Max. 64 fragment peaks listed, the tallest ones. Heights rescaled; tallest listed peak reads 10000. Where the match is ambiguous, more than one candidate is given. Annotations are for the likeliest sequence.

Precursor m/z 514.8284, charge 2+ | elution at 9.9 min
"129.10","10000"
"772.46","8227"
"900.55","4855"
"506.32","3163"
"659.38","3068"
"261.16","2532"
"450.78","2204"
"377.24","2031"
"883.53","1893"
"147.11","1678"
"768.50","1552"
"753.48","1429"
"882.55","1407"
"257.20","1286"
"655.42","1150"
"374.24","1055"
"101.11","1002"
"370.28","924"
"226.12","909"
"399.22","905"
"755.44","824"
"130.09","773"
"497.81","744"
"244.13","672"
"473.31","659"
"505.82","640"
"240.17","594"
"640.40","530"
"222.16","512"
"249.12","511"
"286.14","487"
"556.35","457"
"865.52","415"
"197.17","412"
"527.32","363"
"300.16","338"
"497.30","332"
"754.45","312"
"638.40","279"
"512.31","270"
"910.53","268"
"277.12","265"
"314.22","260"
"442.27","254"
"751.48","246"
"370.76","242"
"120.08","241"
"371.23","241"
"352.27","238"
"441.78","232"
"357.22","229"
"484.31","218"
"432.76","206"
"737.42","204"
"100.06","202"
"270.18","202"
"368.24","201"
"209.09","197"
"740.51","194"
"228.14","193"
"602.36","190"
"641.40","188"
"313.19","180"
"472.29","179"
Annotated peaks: {"101.11": "a1", "129.10": "y1-18", "130.09": "y1-17", "147.11": "y1", "228.14": "int LN", "240.17": "b2-17", "244.13": "y2-17", "257.20": "b2", "261.16": "y2", "286.14": "int GEV", "300.16": "int LGE", "352.27": "b3-18", "357.22": "y3-17", "370.28": "b3", "374.24": "y3", "399.22": "int LGEV", "441.78": "b8(2+)", "442.27": "y8-17(2+)", "450.78": "y8(2+)", "473.31": "y4", "505.82": "prec-18(2+)", "506.32": "prec-17(2+)", "556.35": "b5", "602.36": "y5", "638.40": "b6-17", "655.42": "b6", "659.38": "y6", "754.45": "y7-18", "755.44": "y7-17", "768.50": "b7", "772.46": "y7", "865.52": "b8-17", "882.55": "b8", "883.53": "y8-17", "900.55": "y8"}
Rank 1: KKLGEVLNK
ID confidence: 99%
Elemental formula: C46H85N13O13 | Calculated monoisotopic mass: 1027.6390 Da | Explained intensity: 82% | Bonds covered: 8 of 8

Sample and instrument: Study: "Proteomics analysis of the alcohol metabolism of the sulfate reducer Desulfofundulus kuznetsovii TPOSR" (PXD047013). Taxon: Desulfofundulus sp. TPOSR. Sample details: strain: TPOSR (DSM 110707); genome: GCF_011393055.1; material: cells; treatment: lactate (20 mM) as electron donor; time: mid-exponential phase. enzyme=trypsin. Tandem mass spectra were obtained on Orbitrap Exploris 480 by means of HCD fragmentation.